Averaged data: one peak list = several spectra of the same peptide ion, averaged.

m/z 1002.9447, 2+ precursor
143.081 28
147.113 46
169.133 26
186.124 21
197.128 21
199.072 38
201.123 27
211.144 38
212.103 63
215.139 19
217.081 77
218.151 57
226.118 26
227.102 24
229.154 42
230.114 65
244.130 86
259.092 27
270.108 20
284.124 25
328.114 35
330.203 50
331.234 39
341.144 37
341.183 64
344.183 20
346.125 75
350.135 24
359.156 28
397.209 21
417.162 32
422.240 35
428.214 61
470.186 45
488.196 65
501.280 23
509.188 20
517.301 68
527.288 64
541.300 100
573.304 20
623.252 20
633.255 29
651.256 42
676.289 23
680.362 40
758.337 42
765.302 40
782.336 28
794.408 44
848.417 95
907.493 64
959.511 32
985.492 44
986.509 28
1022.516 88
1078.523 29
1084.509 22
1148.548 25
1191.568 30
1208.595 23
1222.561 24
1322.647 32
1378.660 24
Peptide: AASEEYNW[+31.9898]DLNYGEIAK
Confidence: 99%
Explained intensity: 44%
Bonds covered: 14 of 16
Source protein: 6-phosphogluconate dehydrogenase, decarboxylating (gnd, P00350)
Species: Escherichia coli
Peaks accounted for: y1 at 147.11, y2 at 218.15, y3 at 331.23, y5 at 517.30, y6 at 680.36, y7 at 794.41, y8 at 907.49, y9 at 1022.52, b2 at 143.08, b3 at 230.11, b4 at 359.16, b5 at 488.20, b6 at 651.26, b7 at 765.30, y2-NH3 at 201.12, y10-H2O at 1222.56, b3-H2O at 212.10, b4-H2O at 341.14, b5-H2O at 470.19, b6-H2O at 633.26, int. SEE-H2O at 328.11, int. SEE at 346.13, int. YGE at 350.14, int. ASEE at 417.16, int. SEEY at 509.19

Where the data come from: The analysed material came from Escherichia coli. The fragmentation method was HCD.